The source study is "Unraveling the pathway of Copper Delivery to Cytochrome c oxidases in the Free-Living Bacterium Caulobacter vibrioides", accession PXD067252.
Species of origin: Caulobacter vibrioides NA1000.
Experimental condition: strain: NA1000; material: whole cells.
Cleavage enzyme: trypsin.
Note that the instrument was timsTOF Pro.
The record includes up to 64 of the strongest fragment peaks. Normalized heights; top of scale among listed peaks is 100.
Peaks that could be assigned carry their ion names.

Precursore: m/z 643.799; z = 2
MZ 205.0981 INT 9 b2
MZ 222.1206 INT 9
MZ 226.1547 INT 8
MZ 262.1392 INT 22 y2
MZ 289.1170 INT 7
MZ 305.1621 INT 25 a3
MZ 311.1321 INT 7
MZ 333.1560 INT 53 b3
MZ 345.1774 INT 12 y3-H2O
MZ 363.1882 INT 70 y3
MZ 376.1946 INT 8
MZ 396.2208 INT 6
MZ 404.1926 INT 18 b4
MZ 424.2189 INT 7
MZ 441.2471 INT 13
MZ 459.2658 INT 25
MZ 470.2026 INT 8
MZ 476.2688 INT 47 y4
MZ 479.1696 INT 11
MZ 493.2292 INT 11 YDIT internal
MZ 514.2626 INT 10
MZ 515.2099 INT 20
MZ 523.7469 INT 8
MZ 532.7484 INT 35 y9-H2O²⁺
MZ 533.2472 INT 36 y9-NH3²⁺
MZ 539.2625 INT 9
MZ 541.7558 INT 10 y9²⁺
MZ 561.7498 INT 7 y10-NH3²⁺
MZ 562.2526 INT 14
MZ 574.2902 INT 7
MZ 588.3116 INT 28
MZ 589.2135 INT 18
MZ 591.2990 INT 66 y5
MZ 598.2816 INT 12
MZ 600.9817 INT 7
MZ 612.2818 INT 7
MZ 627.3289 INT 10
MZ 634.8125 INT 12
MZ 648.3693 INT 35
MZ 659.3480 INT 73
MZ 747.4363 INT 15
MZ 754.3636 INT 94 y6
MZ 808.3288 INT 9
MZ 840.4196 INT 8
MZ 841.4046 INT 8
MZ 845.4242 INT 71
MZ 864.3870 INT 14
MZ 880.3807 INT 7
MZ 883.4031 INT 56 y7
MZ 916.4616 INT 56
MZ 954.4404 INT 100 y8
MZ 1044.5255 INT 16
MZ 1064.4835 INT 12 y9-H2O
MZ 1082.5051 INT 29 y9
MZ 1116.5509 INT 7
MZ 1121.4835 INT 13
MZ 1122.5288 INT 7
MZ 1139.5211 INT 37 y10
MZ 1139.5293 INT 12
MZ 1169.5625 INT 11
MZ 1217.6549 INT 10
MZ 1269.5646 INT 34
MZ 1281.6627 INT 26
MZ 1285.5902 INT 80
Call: FGQAEYDITDK (0.99)
PTMs: none | Chemical formula: C57H83N13O21 | Share of listed intensity explained: 49% | Bond coverage: 9 of 10 | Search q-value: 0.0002 | Source protein: TonB-dependent receptor (CCNA_03227, A0A0H3CB54) | Location: 454-464 | Protein's organism: Caulobacter vibrioides | Measured neutral mass: 1285.583 Da | Cleavage: one end was not made by the enzyme | Order not fixed by the main ion series: D10-K11